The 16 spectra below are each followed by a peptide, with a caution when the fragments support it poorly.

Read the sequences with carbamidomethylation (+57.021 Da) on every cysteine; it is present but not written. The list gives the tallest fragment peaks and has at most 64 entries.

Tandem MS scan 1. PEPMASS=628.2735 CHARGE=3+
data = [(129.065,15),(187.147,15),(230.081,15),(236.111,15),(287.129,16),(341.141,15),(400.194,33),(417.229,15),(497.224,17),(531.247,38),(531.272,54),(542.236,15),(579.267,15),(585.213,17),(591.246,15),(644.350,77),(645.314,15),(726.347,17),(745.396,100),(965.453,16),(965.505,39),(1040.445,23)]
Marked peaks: 745.396 (y7), 644.350 (y6), 531.272 (y5), 400.194 (y4-NH3), 1040.445 (b9-H3PO4), 129.065 (internal AG), 417.229 (y4), 591.246 (b5-H3PO4)
ID: S[Phospho]TQYETQGYTINNAGR
Certainty: possible, 45%
Alternative assignments: ST[Phospho]QYETQGYTINNAGR [unlikely, 20%]; STQYET[Phospho]QGYTINNAGR [unlikely, 10%]; STQY[Phospho]ETQGYTINNAGR [unlikely, 5%]; other [unlikely, 20%]
The doubt is over which residue is modified.
Protein's organism: Escherichia coli; Neutral mass: 1881.799 Da

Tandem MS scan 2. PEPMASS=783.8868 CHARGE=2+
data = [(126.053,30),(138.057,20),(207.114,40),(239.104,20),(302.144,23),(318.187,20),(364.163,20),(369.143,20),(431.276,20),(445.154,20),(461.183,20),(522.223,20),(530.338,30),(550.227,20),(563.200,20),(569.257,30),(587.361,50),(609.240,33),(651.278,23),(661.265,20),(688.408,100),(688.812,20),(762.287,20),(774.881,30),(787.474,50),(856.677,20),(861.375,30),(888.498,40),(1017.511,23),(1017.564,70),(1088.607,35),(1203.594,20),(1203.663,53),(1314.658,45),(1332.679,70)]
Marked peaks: 688.408 (y7), 1017.564 (y10), 1332.679 (y13), 587.361 (y6), 787.474 (y8), 1314.658 (y13-H2O), 207.114 (a2), 1088.607 (y11), 530.338 (y5), 861.375 (b8-H2O), 774.881 (precursor-H2O 2+), 318.187 (y3), 522.223 (a5), 550.227 (b5), 661.265 (b6-H2O), 762.287 (b7-H2O)
ID: AYEDAETVTGVINGK
Certainty: confident, 99%
Modifications: none; Theoretical neutral mass: 1565.7573 Da; Precursor mass error: +1.1 ppm; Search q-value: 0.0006; Protein's organism: Escherichia coli; Neutral mass: 1565.759 Da; Order not fixed by the main ion series: A1-Y2, E3-D4, E6-T7, V11-I12, N13-K15

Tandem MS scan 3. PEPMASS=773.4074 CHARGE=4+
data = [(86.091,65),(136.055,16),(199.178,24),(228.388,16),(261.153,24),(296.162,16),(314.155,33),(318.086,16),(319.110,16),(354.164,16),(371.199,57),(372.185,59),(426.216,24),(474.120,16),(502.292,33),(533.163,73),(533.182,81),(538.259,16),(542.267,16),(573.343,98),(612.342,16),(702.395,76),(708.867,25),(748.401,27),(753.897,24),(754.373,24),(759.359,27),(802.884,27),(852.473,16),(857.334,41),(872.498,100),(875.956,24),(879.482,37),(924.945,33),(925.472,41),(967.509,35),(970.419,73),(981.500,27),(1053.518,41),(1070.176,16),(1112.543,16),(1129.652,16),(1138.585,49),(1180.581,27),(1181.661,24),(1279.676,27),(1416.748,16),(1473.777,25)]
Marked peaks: 872.498 (y8), 573.343 (y5), 702.395 (y6), 970.419 (b8), 372.185 (y3-NH3), 371.199 (internal GIEA), 1138.585 (b21 2+), 857.334 (b7), 1053.518 (b19 2+), 924.945 (b16 2+), 759.359 (b7-H3PO4), 802.884 (b14 2+), 981.500 (b17 2+), 1180.581 (b10), 753.897 (b14-H3PO4 2+), 875.956 (b16-H3PO4 2+), 1181.661 (b11-H3PO4), 1129.652 (y11)
ID: VDRS[Phospho]FGDIPLVHGMPFISGIGIEALQNK
Certainty: probable, 90%
Modifications: phosphorylation on S4; Theoretical neutral mass: 3089.5409 Da; Precursor mass error: +19.2 ppm; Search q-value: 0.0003; Protein's organism: Escherichia coli; Neutral mass: 3089.600 Da; Order not fixed by the main ion series: V1-D7, P9-L10, V11-M14, P15-F16, S18-G19, A24-K28

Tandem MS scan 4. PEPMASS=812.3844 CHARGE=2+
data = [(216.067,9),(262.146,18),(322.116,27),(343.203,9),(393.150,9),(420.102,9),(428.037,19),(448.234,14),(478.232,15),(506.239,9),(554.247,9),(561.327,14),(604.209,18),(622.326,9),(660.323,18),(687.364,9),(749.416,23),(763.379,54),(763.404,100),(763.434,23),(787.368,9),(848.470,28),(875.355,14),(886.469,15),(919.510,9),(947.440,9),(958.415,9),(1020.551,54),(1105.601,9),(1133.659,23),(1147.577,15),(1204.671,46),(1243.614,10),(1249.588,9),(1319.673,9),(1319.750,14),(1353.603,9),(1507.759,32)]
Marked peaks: 763.404 (precursor-H3PO4 2+), 1020.551 (y10), 1204.671 (y12), 848.470 (y8), 322.116 (b3-H3PO4), 749.416 (y7), 1133.659 (y11), 604.209 (b5), 448.234 (y4), 561.327 (y5), 875.355 (b8), 919.510 (y9), 343.203 (y3-H2O), 393.150 (b4-H3PO4), 506.239 (b5-H3PO4), 958.415 (b9-H2O)
ID: S[Phospho]HDALTAVTSLSVDK
Certainty: confident, 99%
Modifications: phosphorylation on S1; Theoretical neutral mass: 1622.7553 Da; Precursor mass error: -0.6 ppm; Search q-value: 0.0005; Protein's organism: Escherichia coli; Neutral mass: 1622.754 Da; Order not fixed by the main ion series: S1-D3, T9-S10, S12-K15

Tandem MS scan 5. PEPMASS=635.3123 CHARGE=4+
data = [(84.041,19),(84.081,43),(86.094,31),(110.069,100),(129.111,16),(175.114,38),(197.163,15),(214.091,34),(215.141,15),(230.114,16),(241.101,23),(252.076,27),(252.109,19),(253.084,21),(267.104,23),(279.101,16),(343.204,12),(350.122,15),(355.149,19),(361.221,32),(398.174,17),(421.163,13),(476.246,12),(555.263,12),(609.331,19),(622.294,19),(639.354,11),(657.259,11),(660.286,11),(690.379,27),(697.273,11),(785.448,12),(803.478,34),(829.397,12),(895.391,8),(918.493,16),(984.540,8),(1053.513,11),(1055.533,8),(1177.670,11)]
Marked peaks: 110.069 (Imm-H), 84.081 (Imm-K-NH3), 803.478 (y7), 361.221 (y3), 86.094 (Imm-L/I), 690.379 (y6), 918.493 (y8), 230.114 (y4-NH3 2+), 476.246 (y4), 343.204 (y3-H2O), 785.448 (y7-H2O), 1055.533 (y9)
ID: KLEEHGM[Oxidation]TQLGENHDITLDVSR
Certainty: probable, 90%
Modifications: oxidation on M7; Theoretical neutral mass: 2537.2180 Da; Precursor mass error: +0.8 ppm; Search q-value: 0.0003; Protein's organism: Escherichia coli; Neutral mass: 2537.220 Da; Order not fixed by the main ion series: K1-N13, T17-L18, V20-R22

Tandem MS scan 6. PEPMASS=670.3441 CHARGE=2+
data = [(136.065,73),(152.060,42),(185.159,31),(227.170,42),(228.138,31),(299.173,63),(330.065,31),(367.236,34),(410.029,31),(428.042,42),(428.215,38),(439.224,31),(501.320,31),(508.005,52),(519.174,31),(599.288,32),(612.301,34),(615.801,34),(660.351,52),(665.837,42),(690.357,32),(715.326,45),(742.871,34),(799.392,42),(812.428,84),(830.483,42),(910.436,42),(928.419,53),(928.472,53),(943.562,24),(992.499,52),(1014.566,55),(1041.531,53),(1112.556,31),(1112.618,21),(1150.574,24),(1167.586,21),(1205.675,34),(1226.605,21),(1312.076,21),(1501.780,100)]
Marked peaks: 299.173 (b3), 1014.566 (y10-H3PO4), 1041.531 (y9), 910.436 (y8-H2O), 799.392 (y7), 428.215 (internal NALE), 599.288 (y5), 228.138 (b2), 1112.556 (y10), 943.562 (y9-H3PO4), 1226.605 (y11)
ID: INALETVTIAS[Phospho]K
Certainty: probable, 85%
Alternative assignments: INALETVT[Phospho]IASK [unlikely, 5%]
The doubt is over which residue is modified.
Modifications: phosphorylation on S11; Theoretical neutral mass: 1338.6796 Da; Precursor mass error: -4.4 ppm; Protein's organism: Escherichia coli; Neutral mass: 1338.674 Da; Order not fixed by the main ion series: L4-E5, T6-V7, T8-K12

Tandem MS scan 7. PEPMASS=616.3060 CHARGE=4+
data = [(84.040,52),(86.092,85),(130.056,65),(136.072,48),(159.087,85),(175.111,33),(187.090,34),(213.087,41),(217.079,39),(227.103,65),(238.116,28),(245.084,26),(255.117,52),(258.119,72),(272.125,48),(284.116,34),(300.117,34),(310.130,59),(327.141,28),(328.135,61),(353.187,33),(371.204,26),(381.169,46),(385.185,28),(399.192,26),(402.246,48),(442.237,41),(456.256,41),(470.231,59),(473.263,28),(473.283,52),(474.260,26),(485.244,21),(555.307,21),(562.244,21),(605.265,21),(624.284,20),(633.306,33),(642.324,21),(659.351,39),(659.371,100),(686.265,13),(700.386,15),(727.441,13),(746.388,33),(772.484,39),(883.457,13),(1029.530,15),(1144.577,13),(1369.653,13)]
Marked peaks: 659.371 (y5), 473.283 (y4), 402.246 (y3), 442.237 (y7-NH3 2+), 456.256 (y4-NH3), 562.244 (b5), 642.324 (y5-NH3), 1029.530 (y8), 1144.577 (y9)
ID: YPETAALVADWTDEQIWALNR
Certainty: probable, 90%
Modifications: none; Theoretical neutral mass: 2461.1914 Da; Precursor mass error: +1.4 ppm; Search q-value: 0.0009; Protein's organism: Escherichia coli; Neutral mass: 2461.195 Da; Order not fixed by the main ion series: Y1-A5, A6-T12, E14-I16, L19-R21

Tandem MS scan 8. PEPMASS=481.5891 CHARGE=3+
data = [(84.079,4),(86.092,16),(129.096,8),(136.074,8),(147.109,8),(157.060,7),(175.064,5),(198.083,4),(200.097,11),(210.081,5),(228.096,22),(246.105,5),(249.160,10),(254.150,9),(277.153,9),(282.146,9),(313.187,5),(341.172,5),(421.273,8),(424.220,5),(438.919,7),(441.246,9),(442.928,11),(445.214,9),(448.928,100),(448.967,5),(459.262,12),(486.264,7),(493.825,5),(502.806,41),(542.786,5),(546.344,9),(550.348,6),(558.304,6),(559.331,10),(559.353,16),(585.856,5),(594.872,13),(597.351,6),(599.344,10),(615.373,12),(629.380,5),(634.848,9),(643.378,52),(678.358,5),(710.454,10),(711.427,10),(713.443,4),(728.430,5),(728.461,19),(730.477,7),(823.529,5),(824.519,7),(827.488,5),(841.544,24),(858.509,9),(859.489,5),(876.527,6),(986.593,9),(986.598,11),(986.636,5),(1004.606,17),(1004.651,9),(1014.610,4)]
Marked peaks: 448.928 (precursor-H3PO4 3+), 502.806 (y8 2+), 841.544 (y7), 228.096 (b3-H3PO4), 1004.606 (y8), 594.872 (y10 2+), 459.262 (y4), 615.373 (y5), 559.331 (y9 2+), 711.427 (y6-NH3), 441.246 (y4-H2O), 546.344 (internal YLLR), 986.593 (y8-H2O), 136.074 (Imm-Y), 421.273 (y7 2+), 824.519 (y7-NH3), 157.060 (b2-H3PO4), 550.348 (y9-H2O 2+), 597.351 (y5-H2O), 585.856 (y10-H2O 2+), 629.380 (y11-H3PO4 2+), 728.430 (y6), 823.529 (y7-H2O), 678.358 (y11 2+)
ID: SS[Phospho]AIYLLRPTNK
Certainty: likely, 80%
Alternative assignments: S[Phospho]SAIYLLRPTNK [unlikely, 20%]
The doubt is over which residue is modified.
Protein's organism: Escherichia coli; Neutral mass: 1441.745 Da

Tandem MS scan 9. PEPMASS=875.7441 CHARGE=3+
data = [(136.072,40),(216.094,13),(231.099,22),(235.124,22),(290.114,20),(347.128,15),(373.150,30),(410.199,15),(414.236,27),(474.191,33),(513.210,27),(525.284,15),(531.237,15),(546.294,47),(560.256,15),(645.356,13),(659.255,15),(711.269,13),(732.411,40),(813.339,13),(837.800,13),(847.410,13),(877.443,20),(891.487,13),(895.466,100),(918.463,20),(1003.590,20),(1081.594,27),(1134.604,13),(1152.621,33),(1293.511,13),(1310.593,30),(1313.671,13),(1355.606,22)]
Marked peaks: 895.466 (y8), 546.294 (y5), 474.191 (b4), 373.150 (b3), 414.236 (y4-NH3), 513.210 (b5-H2O), 877.443 (y8-H2O), 645.356 (y6), 1293.511 (b12-NH3)
ID: [Gln->pyro-Glu]-QFNTGSQTADNYYASVYSVDQGVK
Certainty: possible, 60%
Alternative assignments: other [possible, 40%]
Neutral mass: 2624.210 Da

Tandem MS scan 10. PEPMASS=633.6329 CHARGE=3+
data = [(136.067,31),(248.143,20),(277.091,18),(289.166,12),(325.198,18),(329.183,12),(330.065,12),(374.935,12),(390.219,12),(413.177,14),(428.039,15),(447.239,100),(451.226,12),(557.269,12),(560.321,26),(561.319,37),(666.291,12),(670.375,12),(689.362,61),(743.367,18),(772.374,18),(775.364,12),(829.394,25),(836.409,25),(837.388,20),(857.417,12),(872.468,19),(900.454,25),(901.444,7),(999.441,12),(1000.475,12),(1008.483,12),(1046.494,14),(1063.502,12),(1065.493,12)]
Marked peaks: 447.239 (y4), 689.362 (y6), 560.321 (y5), 829.394 (b7), 836.409 (y7), 248.143 (a2), 277.091 (internal M[Oxidation]E), 289.166 (y2), 390.219 (y3), 1063.502 (b9)
ID: QFPNIDNAYM[Oxidation]ELGTNR
Certainty: probable, 90%
Modifications: oxidation on M10; Theoretical neutral mass: 1897.8629 Da; Precursor mass error: +7.4 ppm; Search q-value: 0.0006; Protein's organism: Escherichia coli; Neutral mass: 1897.877 Da; Order not fixed by the main ion series: Q1-N7, A8-Y9, N15-R16

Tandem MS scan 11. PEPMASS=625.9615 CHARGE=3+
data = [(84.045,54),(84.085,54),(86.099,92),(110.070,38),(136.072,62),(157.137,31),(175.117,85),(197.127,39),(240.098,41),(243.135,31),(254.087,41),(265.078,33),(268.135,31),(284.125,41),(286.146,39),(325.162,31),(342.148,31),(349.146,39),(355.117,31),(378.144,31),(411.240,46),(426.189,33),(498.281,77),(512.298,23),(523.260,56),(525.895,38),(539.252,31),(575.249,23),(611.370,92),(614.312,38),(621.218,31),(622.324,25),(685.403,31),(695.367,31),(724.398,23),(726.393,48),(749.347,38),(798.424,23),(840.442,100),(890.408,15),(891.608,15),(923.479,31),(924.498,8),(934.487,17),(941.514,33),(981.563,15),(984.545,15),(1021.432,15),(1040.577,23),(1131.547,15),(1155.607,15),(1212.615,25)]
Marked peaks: 840.442 (y7), 86.099 (Imm-L/I), 611.370 (y5), 175.117 (y1), 498.281 (y4), 726.393 (y6), 411.240 (y3), 110.070 (Imm-H), 378.144 (internal S[Phospho]PL), 923.479 (y8-H2O), 1212.615 (y11)
ID: GAS[Phospho]PLSAGDVTNDLSHVR
Certainty: likely, 65%
Alternative assignments: GASPLS[Phospho]AGDVTNDLSHVR [unlikely, 20%]; other [unlikely, 15%]
The doubt is over which residue is modified.
Protein's organism: Escherichia coli; Neutral mass: 1874.863 Da

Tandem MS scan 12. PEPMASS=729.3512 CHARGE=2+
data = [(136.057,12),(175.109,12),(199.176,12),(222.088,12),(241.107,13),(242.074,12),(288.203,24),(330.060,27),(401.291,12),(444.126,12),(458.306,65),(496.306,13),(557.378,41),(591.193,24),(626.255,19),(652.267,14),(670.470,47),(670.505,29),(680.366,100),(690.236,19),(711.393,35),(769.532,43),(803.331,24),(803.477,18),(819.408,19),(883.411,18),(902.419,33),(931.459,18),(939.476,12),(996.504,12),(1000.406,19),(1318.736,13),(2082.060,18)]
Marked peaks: 458.306 (y4), 670.470 (y6), 769.532 (y7), 557.378 (y5), 288.203 (y2), 803.331 (b8-H3PO4), 690.236 (b7-H3PO4), 242.074 (b3-H2O), 401.291 (y3)
ID: DSGS[Phospho]DM[Oxidation]VLVGLLR
Certainty: possible, 60%
Alternative assignments: DS[Phospho]GSDM[Oxidation]VLVGLLR [possible, 40%]
The doubt is over which residue is modified.
Protein's organism: Escherichia coli; Neutral mass: 1456.688 Da

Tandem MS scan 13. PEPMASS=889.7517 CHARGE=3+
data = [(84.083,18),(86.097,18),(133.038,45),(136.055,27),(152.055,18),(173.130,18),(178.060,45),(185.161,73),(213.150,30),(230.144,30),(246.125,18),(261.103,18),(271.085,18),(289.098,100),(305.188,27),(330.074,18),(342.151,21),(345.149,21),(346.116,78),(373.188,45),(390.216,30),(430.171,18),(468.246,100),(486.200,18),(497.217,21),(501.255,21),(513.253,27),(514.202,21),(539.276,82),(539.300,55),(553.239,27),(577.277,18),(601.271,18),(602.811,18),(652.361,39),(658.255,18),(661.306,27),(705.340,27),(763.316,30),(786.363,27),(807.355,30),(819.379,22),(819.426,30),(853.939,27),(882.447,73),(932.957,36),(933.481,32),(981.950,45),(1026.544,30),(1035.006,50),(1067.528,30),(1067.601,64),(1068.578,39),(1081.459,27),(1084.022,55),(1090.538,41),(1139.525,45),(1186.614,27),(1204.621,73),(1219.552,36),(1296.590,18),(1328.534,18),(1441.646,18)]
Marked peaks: 468.246 (y4), 539.276 (y5), 346.116 (internal CQG), 1035.006 (y20-H3PO4 2+), 373.188 (b3), 981.950 (y18 2+), 652.361 (y6), 932.957 (y18-H3PO4 2+), 1067.528 (y10), 305.188 (y3), 705.340 (b6), 501.255 (b4), 86.097 (Imm-L/I), 602.811 (y11 2+)
ID: VICQGFTGS[Phospho]QGTFHSEQAIAYGTK
Certainty: possible, 40%
Alternative assignments: VICQGFTGSQGT[Phospho]FHSEQAIAYGTK [unlikely, 25%]; VICQGFT[Phospho]GSQGTFHSEQAIAYGTK [unlikely, 15%]; VICQGFTGSQGTFHS[Phospho]EQAIAYGTK [unlikely, 10%]
The doubt is over which residue is modified.
Protein's organism: Escherichia coli; Neutral mass: 2666.233 Da

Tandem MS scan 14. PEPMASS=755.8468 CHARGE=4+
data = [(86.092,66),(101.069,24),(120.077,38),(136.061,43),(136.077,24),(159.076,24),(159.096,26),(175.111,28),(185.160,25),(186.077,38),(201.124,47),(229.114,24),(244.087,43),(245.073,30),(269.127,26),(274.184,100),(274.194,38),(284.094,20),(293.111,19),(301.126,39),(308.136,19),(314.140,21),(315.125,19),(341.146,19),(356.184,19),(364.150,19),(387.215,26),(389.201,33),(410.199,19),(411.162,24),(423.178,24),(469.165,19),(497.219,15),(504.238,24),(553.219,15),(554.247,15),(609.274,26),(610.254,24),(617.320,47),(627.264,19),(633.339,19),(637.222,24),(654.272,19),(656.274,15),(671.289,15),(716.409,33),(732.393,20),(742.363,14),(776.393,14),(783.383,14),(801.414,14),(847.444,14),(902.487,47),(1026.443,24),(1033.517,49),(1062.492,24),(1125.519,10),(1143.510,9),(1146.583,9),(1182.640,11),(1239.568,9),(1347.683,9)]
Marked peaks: 274.184 (y2), 617.320 (y5), 101.069 (a1), 411.162 (b4-H2O), 504.238 (y4), 1062.492 (y8), 469.165 (b5-NH3), 654.272 (b6-H2O)
ID: QGDQGWQDEVLM[Oxidation]IQEGQCWVIDDVR
Certainty: possible, 60%
Alternative assignments: other [possible, 40%]
Neutral mass: 3019.358 Da

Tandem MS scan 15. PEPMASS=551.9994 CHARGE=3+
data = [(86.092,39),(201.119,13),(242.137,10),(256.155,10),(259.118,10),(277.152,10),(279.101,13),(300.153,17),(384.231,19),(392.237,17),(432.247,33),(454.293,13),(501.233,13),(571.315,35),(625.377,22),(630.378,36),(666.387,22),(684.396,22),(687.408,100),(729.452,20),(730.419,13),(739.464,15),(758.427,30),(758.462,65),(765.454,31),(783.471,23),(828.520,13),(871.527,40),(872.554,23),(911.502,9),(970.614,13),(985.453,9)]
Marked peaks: 687.408 (y7), 871.527 (y9), 630.378 (y6), 571.315 (b6), 432.247 (y4), 765.454 (b8-H2O), 758.427 (y8), 783.471 (b8), 666.387 (b7-H2O), 684.396 (b7), 739.464 (y15-H2O 2+)
ID: ASLADIIVLAGVVGVEK
Certainty: probable, 90%
Modifications: none; Theoretical neutral mass: 1652.9713 Da; Precursor mass error: +3.1 ppm; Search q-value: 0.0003; Protein's organism: Escherichia coli; Neutral mass: 1652.976 Da; Order not fixed by the main ion series: A1-I6, G14-K17

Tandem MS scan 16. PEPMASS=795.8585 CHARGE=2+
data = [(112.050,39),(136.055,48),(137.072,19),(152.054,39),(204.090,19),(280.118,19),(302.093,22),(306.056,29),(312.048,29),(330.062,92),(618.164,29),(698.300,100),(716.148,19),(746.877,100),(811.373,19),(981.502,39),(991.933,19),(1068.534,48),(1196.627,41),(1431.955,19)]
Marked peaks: 698.300 (y5), 746.877 (precursor-H3PO4 2+), 1068.534 (y9), 981.502 (y8), 811.373 (y6)
ID: S[Phospho]QVQSGILPEHCR
Certainty: probable, 90%
Modifications: phosphorylation on S1; Theoretical neutral mass: 1589.7021 Da; Precursor mass error: +0.2 ppm; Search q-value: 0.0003; Neutral mass: 1589.702 Da; Order not fixed by the main ion series: S1-Q4, G6-I7, P9-R13

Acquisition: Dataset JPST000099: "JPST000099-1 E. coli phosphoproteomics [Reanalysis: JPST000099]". The sample derives from Escherichia coli. Bacterial proteins digested, phosphopeptides enriched with an optimised protocol, analysed by LC-MS/MS on a TripleTOF 5600. Proteins were cut into peptides with trypsin. Instrument: TripleTOF 5600.